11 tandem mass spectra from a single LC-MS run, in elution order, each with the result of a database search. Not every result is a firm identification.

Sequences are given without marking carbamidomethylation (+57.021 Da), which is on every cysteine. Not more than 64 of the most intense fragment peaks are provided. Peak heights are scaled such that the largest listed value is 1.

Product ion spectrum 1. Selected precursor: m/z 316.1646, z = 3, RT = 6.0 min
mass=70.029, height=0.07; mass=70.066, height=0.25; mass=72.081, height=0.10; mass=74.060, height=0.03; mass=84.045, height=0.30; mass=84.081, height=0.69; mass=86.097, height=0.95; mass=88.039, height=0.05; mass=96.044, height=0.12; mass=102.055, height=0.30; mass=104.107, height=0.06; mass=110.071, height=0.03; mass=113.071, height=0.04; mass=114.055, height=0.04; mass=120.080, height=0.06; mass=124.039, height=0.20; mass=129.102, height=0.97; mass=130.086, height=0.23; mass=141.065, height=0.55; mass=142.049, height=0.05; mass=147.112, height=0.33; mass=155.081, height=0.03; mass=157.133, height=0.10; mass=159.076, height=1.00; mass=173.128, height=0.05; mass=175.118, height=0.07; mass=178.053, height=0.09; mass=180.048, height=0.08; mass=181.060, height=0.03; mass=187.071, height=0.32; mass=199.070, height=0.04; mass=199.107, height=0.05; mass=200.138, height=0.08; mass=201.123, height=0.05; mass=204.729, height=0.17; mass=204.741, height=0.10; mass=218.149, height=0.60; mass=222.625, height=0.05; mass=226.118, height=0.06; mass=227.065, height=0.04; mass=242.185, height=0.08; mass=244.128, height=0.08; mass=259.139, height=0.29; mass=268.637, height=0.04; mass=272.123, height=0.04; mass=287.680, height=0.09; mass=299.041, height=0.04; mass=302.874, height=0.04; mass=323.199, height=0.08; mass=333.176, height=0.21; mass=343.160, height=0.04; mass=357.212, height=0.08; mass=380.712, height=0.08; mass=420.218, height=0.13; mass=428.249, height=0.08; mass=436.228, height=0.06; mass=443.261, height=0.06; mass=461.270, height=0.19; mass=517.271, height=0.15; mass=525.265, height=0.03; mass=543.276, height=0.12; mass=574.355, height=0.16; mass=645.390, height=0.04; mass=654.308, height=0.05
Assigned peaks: 147.112 y1 +K, 74.060 y1++, 218.149 y2 +A, 333.176 y3 +D, 461.270 y4 +K, 574.355 y5 +L, 287.680 y5++, 645.390 y6 +A, 323.199 y6++, 380.712 y7++ +N(deam), 187.071 b2 +GE, 129.102 y1-H2O, 130.086 y1-NH3, 200.138 y2-H2O, 201.123 y2-NH3, 443.261 y4-H2O, 222.625 y4-NH3++, 436.228 y8-H2O++, 159.076 a2, 242.185 int(LK), 244.128 int(KD), 357.212 int(LKD), 428.249 int(N(deam)ALK), 84.045 immonium E-H2O, 84.081 immonium K-NH3, 86.097 immonium L/I, 88.039 immonium D, 102.055 immonium E
Top hit: GEN(deam)ALKDAK
Estimated probability: 99%
Other candidates: none found
Mass error: -5.0 ppm
Order taken from the database: G1-E2

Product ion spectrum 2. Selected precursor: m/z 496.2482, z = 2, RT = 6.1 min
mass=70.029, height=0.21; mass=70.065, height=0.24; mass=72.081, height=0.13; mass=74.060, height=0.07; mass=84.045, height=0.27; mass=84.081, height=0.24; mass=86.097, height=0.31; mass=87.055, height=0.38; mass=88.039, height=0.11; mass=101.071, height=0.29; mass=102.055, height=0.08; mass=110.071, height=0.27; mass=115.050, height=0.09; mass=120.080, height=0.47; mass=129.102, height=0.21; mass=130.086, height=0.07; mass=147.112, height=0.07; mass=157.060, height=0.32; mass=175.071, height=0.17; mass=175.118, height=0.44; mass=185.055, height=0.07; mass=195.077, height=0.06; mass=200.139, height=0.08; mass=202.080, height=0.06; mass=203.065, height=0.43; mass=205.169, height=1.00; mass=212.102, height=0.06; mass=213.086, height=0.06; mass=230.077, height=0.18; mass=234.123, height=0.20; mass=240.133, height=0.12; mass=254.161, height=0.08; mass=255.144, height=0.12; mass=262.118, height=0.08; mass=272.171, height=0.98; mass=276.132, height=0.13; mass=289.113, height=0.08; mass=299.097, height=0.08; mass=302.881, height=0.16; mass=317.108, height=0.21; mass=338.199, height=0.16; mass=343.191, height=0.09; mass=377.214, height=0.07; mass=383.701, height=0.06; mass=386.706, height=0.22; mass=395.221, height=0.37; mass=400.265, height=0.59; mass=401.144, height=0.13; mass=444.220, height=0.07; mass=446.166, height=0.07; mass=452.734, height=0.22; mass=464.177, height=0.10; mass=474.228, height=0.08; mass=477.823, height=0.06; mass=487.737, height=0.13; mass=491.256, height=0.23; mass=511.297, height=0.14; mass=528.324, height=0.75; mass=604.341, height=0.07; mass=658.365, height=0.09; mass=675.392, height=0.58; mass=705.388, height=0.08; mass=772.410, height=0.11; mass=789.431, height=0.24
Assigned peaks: 175.118 y1 +R, 272.171 y2 +P, 400.265 y3 +K, 528.324 y4 +Q, 675.392 y5 +F, 338.199 y5++, 789.431 y6 +N, 395.221 y6++, 452.734 y7++ +N(deam), 203.065 b2 +SN(deam), 317.108 b3 +N, 464.177 b4 +F, 254.161 y2-H2O, 255.144 y2-NH3, 511.297 y4-NH3, 658.365 y5-NH3, 772.410 y6-NH3, 386.706 y6-NH3++, 444.220 y7-NH3++, 185.055 b2-H2O, 299.097 b3-H2O, 446.166 b4-H2O, 175.071 a2, 289.113 a3, 487.737 prec-NH3++, 202.080 int(N(deam)N-CO), 230.077 int(N(deam)N), 234.123 int(NF-CO), 262.118 int(NF), 276.132 int(FQ), 70.065 immonium P, 84.045 immonium Q-NH3, 84.081 immonium K-NH3, 87.055 immonium N, 101.071 immonium Q, 120.080 immonium F
Top hit: SN(deam)NFQKPR
Estimated probability: 99%
Other candidates: none found
Mass error: -6.5 ppm
Order taken from the database: none

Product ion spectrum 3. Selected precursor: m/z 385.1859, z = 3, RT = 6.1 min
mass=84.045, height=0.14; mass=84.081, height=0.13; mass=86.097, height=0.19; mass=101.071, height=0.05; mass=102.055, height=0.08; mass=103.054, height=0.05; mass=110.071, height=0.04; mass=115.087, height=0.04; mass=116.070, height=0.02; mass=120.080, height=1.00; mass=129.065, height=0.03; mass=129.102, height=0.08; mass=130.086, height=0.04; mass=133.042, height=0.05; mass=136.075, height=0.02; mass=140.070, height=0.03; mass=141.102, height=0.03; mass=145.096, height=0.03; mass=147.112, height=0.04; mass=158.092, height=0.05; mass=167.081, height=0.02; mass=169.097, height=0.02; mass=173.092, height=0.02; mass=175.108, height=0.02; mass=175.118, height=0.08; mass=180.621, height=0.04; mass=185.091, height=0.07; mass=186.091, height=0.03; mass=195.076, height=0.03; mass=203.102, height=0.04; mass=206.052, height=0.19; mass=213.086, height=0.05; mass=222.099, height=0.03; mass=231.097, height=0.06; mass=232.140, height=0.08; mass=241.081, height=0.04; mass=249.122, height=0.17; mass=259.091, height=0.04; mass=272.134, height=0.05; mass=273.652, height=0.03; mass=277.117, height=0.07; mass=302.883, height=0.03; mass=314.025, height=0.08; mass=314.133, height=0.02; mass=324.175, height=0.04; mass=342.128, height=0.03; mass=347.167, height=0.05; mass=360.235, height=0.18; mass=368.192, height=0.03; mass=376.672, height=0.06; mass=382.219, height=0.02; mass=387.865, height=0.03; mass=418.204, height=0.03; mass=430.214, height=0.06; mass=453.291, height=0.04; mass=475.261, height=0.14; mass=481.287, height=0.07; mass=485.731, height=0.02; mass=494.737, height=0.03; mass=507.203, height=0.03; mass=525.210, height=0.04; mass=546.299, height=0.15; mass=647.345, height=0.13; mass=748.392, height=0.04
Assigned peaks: nothing assigned
Top hit: no reliable match

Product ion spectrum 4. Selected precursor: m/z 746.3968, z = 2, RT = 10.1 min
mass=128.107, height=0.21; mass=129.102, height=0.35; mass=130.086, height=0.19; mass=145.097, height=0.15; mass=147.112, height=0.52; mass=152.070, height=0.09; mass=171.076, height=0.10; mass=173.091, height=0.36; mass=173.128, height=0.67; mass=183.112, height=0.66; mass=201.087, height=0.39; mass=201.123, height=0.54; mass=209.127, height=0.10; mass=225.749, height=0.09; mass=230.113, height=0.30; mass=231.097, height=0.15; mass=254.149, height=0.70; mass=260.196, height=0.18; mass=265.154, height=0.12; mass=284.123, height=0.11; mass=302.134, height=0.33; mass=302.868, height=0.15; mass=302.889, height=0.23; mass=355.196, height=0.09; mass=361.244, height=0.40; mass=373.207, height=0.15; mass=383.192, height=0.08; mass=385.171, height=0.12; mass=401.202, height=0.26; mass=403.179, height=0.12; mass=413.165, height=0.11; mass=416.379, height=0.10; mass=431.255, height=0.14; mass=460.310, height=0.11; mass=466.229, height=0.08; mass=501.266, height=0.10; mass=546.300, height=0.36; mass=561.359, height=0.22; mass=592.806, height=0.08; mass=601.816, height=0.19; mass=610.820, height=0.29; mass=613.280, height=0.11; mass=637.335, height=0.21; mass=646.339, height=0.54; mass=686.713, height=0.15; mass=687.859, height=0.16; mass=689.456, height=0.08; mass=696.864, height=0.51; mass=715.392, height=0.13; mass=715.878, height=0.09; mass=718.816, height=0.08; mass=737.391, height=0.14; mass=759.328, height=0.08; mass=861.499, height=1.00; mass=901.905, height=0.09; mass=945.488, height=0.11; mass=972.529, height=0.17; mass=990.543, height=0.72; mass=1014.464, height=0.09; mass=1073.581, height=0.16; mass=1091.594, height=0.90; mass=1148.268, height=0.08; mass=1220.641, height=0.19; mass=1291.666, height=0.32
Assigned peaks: 147.112 y1 +K, 260.196 y2 +I, 361.244 y3 +T, 460.310 y4 +V, 561.359 y5 +T, 689.456 y6 +K, 861.499 y8 +N(deam)G, 431.255 y8++, 990.543 y9 +E, 1091.594 y10 +T, 546.300 y10++, 1220.641 y11 +E, 610.820 y11++, 1291.666 y12 +A, 646.339 y12++, 696.864 y13++ +T, 201.123 b2 +VT, 401.202 b4 +AE, 129.102 y1-H2O, 130.086 y1-NH3, 972.529 y9-H2O, 1073.581 y10-H2O, 601.816 y11-H2O++, 637.335 y12-H2O++, 687.859 y13-H2O++, 183.112 b2-H2O, 254.149 b3-H2O, 383.192 b4-H2O, 613.280 b6-H2O, 1014.464 b10-H2O, 173.128 a2, 373.207 a4, 737.391 prec-H2O++, 145.097 int(TA-CO), 173.091 int(TA), 201.087 int(AE), 231.097 int(ET), 284.123 int(TAE-H2O), 302.134 int(TAE), 403.179 int(TAET)
Top hit: VTAETEN(deam)GKTVTIK
Estimated probability: 95%
Other candidates: none found
Mass error: -2.5 ppm
Order taken from the database: N7-G8

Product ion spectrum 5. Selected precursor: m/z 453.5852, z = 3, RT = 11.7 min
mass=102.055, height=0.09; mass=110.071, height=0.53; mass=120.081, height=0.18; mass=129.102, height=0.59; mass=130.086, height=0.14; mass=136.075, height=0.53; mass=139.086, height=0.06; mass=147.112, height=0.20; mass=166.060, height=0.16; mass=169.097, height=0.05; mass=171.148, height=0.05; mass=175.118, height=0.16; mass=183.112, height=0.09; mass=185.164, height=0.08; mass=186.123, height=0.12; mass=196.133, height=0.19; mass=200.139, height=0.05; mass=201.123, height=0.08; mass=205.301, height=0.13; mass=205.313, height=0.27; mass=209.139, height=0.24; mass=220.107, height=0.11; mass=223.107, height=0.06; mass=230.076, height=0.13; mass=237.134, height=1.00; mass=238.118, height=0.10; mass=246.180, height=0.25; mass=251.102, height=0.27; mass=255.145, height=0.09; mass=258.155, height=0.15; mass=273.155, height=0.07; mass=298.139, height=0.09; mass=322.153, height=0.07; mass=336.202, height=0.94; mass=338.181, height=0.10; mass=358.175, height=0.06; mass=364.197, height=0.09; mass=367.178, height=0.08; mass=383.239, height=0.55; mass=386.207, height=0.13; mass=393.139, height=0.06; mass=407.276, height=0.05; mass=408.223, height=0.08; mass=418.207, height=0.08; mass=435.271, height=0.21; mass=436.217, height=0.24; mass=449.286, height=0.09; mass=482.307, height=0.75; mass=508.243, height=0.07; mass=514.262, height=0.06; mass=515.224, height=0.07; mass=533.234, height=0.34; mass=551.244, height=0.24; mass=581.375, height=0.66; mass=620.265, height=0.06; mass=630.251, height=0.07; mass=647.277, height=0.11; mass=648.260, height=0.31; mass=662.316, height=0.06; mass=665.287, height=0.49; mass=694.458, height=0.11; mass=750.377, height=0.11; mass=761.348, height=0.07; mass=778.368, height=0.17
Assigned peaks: 147.112 y1 +K, 246.180 y2 +V, 383.239 y3 +H, 482.307 y4 +V, 581.375 y5 +V, 694.458 y6 +I, 186.123 b2 +KG, 273.155 b3 +S, 436.217 b4 +Y, 551.244 b5 +N(deam), 665.287 b6 +N, 778.368 b7 +I, 129.102 y1-H2O, 130.086 y1-NH3, 169.097 b2-NH3, 255.145 b3-H2O, 418.207 b4-H2O, 533.234 b5-H2O, 647.277 b6-H2O, 648.260 b6-NH3, 761.348 b7-NH3, 408.223 a4, 750.377 a7, 209.139 int(VH-CO), 223.107 int(SY-CO), 230.076 int(N(deam)N), 237.134 int(VH), 251.102 int(SY), 336.202 int(VVH), 393.139 int(YN(deam)N), 435.271 int(VVHV), 449.286 int(IVVH), 110.071 immonium H, 136.075 immonium Y
Top hit: KGSYN(deam)NIVVHVK
Estimated probability: 85%
Other candidates: KGSYNN(deam)IVVHVK (prob. 15%)
Mass error: -1.2 ppm
Order taken from the database: K1-G2

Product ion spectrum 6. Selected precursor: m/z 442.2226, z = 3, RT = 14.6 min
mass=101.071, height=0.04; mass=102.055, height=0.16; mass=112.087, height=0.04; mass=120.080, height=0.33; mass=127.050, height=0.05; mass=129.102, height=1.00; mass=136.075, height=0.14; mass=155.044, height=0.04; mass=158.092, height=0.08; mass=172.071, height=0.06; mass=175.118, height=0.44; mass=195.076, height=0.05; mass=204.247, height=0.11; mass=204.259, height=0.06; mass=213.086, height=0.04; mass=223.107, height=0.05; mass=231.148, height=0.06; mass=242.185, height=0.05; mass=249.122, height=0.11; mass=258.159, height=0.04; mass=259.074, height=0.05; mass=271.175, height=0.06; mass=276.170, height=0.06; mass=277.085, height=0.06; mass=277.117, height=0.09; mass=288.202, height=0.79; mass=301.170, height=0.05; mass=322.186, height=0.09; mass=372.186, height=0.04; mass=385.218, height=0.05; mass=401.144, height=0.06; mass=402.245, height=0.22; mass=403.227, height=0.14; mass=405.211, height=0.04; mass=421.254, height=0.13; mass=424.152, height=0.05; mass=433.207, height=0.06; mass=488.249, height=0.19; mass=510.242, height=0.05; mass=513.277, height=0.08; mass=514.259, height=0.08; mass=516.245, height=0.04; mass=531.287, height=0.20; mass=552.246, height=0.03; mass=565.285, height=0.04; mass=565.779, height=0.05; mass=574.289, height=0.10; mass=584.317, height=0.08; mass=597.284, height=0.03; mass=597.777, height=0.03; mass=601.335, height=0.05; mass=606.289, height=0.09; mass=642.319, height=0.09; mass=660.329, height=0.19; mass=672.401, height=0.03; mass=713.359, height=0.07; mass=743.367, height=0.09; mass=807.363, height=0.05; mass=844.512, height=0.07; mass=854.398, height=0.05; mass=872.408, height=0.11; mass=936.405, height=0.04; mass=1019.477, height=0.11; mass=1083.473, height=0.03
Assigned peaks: 175.118 y1 +R, 288.202 y2 +L, 403.227 y3 +N(deam), 531.287 y4 +Q, 660.329 y5 +E, 807.363 y6 +M(ox), 936.405 y7 +E, 1083.473 y8 +F, 606.289 y9++ +K, 242.185 b2 +IK, 158.092 y1-NH3, 271.175 y2-NH3, 385.218 y3-H2O, 513.277 y4-H2O, 514.259 y4-NH3, 642.319 y5-H2O, 743.367 y6-CH4SO, 872.408 y7-CH4SO, 1019.477 y8-CH4SO, 574.289 y9-CH4SO++, 597.284 y9-H2O++, 597.777 y9-NH3++, 601.335 b5-CH4SO, 405.211 int(KFE), 424.152 int(FEM(ox)), 552.246 int(KFEM(ox)), 101.071 immonium Q, 102.055 immonium E, 112.087 immonium R-NH3, 120.080 immonium F
Top hit: IKFEM(ox)EQN(deam)LR
Estimated probability: 70%
Other candidates: IKFEM(ox)EQ(deam)NLR (prob. 30%)

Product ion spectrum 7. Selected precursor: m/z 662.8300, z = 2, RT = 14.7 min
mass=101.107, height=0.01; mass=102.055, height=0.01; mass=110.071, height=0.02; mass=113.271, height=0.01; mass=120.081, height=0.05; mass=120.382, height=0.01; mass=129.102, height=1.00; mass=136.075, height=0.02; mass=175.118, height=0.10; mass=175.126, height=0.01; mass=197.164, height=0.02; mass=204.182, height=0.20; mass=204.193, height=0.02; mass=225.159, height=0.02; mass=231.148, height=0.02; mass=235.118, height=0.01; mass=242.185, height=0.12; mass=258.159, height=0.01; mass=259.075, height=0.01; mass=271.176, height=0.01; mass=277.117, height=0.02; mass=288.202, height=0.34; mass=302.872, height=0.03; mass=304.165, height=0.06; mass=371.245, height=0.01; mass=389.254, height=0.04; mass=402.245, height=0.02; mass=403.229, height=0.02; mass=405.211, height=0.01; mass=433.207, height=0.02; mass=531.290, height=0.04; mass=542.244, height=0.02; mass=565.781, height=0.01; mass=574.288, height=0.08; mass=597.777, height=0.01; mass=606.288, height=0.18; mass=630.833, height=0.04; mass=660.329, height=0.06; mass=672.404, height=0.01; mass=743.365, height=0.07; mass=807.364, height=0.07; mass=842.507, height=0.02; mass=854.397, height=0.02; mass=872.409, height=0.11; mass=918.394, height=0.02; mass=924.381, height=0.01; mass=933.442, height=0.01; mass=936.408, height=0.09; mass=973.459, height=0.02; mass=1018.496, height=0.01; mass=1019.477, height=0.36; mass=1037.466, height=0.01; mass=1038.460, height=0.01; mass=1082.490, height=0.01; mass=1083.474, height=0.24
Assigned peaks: 175.118 y1 +R, 288.202 y2 +L, 403.229 y3 +N(deam), 531.290 y4 +Q, 660.329 y5 +E, 807.364 y6 +M(ox), 936.408 y7 +E, 1083.474 y8 +F, 542.244 y8++, 606.288 y9++ +K, 242.185 b2 +IK, 389.254 b3 +F, 1037.466 b8, 271.176 y2-NH3, 743.365 y6-CH4SO, 872.409 y7-CH4SO, 918.394 y7-H2O, 1019.477 y8-CH4SO, 574.288 y9-CH4SO++, 597.777 y9-NH3++, 225.159 b2-NH3, 371.245 b3-H2O, 973.459 b8-CH4SO, 630.833 prec-CH4SO++, 405.211 int(KFE), 101.107 immonium K, 102.055 immonium E, 120.081 immonium F, 1038.460 b8 13C
Top hit: IKFEM(ox)EQN(deam)LR
Estimated probability: 90%
Other candidates: IKFEM(ox)EQ(deam)NLR (prob. 10%)
Mass error: -2.9 ppm
Order taken from the database: none

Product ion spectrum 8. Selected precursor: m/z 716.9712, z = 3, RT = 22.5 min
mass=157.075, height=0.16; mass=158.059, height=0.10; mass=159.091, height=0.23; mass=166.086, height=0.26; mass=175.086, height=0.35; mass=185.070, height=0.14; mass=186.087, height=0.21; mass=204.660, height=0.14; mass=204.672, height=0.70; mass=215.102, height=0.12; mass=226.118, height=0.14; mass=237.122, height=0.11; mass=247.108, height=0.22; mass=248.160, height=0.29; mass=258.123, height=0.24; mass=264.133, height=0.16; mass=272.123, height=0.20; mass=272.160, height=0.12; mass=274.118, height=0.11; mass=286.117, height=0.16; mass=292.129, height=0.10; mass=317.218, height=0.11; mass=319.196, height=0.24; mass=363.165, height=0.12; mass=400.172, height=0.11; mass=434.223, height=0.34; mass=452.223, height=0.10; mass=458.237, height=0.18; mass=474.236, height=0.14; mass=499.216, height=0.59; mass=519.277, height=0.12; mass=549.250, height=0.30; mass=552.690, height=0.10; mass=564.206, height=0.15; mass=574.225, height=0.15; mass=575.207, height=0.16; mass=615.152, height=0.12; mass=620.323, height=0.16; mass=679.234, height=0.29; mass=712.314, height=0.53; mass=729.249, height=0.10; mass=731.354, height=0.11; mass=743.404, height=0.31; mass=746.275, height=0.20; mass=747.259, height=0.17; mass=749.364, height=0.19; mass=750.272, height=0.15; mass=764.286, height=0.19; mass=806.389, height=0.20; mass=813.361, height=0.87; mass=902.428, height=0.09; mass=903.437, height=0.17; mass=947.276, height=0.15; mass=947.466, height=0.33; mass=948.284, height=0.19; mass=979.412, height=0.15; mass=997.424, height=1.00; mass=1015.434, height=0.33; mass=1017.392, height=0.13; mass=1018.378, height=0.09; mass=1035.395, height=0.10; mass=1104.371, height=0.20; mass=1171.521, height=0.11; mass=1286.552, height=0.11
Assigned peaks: 317.218 y3 +AVK, 519.277 y5 +SD, 620.323 y6 +T, 749.364 y7 +E, 947.466 y9 +PT, 474.236 y9++, 247.108 b2 +VM(ox), 947.276 b8, 731.354 y7-H2O
Top hit: VM(ox)AENEFGVGVPTETSDAVK, carrying an iron(III) ion in place of three protons (+52.911 Da) at an undetermined site
Estimated probability: 40%
Other candidates: none found

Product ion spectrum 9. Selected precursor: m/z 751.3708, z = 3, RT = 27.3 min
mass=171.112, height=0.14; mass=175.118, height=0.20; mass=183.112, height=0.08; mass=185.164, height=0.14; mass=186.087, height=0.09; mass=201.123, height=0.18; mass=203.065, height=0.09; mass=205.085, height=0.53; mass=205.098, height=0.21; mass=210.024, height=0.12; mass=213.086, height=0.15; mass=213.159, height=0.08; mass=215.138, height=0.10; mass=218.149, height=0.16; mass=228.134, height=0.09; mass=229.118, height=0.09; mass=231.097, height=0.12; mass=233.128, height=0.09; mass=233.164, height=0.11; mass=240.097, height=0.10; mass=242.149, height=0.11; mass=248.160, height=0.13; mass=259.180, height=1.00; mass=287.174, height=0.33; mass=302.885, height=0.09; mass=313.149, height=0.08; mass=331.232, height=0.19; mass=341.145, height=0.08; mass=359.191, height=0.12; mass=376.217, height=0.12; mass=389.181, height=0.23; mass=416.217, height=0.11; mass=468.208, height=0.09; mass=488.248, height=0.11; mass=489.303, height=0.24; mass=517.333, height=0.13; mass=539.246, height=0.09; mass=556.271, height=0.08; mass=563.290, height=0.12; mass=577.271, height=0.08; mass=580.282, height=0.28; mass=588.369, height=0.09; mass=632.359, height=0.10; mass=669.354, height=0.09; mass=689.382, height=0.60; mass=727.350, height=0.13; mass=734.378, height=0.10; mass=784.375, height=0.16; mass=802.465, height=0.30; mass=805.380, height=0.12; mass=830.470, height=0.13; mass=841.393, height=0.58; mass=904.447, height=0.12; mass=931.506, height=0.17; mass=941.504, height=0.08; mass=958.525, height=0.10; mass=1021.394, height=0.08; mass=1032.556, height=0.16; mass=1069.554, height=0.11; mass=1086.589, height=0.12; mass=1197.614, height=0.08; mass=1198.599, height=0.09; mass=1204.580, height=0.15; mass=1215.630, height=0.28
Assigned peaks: 218.149 y2 +AK, 331.232 y3 +L, 517.333 y5 +SV, 632.359 y6 +D, 689.382 y7 +G, 802.465 y8 +I, 931.506 y9 +E, 1032.556 y10 +T, 171.112 b2 +VA, 242.149 b3 +A, 556.271 b6 +ENA, 669.354 b7 +I, 201.123 y2-NH3, 468.208 b5-NH3, 539.246 b6-NH3
Top hit: VAAENAIGQSDYTEIGDSVLAK via the M+1 peak
Estimated probability: 60%
Other candidates: VAAENAIGQ(deam)SDYTEIGDSVLAK (prob. 25%)

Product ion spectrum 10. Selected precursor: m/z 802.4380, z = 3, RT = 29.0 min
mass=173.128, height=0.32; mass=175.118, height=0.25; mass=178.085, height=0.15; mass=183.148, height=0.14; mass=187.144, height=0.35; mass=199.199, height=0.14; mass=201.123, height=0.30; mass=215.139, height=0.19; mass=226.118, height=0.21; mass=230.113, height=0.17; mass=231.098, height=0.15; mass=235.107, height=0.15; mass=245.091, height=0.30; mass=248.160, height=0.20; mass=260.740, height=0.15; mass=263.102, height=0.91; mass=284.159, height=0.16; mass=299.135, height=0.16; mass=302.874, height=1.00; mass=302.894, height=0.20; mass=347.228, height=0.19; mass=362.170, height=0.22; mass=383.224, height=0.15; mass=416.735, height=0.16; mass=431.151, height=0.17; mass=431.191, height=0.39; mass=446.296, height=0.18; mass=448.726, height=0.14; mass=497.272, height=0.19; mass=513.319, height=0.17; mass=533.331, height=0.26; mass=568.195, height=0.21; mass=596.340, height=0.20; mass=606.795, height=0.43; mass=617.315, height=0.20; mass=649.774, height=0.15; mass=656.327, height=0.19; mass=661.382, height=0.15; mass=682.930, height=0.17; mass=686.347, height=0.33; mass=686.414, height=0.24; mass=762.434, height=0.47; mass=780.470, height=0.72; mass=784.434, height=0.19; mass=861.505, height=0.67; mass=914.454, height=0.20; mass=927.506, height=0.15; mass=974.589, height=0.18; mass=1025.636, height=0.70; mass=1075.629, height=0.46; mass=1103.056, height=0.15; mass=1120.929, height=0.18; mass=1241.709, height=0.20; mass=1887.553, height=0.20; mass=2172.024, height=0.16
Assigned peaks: 248.160 y2 +TK, 347.228 y3 +V, 446.296 y4 +V, 533.331 y5 +S, 661.382 y6 +Q, 762.434 y7 +T, 861.505 y8 +V, 974.589 y9 +L, 1075.629 y10 +T, 226.118 b3 +APG, 914.454 b11, 215.139 y4-NH3++, 230.113 int(TGA)
Top hit: APGLSTTGASASQTVTLVTQSVVTK via the M+1 peak
Estimated probability: 90%
Other candidates: none found
Order taken from the database: A1-G3, L4-A11, S12-V15, T24-K25

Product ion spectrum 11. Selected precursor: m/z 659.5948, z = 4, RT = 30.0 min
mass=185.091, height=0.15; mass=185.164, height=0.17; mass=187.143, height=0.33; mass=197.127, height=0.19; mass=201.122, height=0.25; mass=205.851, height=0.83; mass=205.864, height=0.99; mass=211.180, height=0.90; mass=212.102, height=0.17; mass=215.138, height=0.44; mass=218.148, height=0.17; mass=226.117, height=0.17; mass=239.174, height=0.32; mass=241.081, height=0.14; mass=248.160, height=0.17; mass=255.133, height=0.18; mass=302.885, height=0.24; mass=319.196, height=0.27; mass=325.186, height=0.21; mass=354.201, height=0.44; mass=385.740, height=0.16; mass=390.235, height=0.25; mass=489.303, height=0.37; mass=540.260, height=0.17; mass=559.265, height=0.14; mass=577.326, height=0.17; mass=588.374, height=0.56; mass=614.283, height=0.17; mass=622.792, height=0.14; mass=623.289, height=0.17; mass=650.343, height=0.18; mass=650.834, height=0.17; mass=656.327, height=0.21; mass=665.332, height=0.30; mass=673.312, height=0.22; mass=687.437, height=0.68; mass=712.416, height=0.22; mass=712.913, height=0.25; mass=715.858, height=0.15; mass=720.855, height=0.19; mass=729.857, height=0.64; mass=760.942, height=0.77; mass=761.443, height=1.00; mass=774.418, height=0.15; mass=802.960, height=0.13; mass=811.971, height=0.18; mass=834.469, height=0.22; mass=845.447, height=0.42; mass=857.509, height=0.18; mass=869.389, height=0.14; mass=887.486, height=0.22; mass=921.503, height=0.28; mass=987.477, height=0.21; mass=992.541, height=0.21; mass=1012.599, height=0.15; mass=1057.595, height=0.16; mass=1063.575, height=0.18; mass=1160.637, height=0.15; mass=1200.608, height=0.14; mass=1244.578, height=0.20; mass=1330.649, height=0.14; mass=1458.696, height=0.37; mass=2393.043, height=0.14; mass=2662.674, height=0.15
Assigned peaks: 218.148 y2 +AK, 319.196 y3 +T, 390.235 y4 +A, 489.303 y5 +V, 588.374 y6 +V, 687.437 y7 +V, 834.469 y8 +M(ox), 921.503 y9 +S, 992.541 y10 +A, 1063.575 y11 +A, 650.343 y18+++, 215.138 b2 +IT, 1200.608 b10, 665.332 b11++ +E, 1458.696 b12 +E, 729.857 b12++, 201.122 y2-NH3, 857.509 y9-CH4SO, 197.127 b2-H2O, 325.186 b3-H2O, 656.327 b11-H2O++, 720.855 b12-H2O++, 187.143 a2
Top hit: ITQETIRQETEEIAASM(ox)VVVATAK via the M+1 peak
Estimated probability: 99%
Other candidates: none found
Order taken from the database: I1-T2, Q3-I6, R7-T10, A23-K24

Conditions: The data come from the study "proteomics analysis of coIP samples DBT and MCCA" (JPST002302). Sample organism: Mus musculus. Conditions of this sample: genotype: wild type; treatment: anti-MCCA antibody pull-down. The enzyme used for digestion was trypsin. MS2 spectra: HCD, acquired on Q Exactive.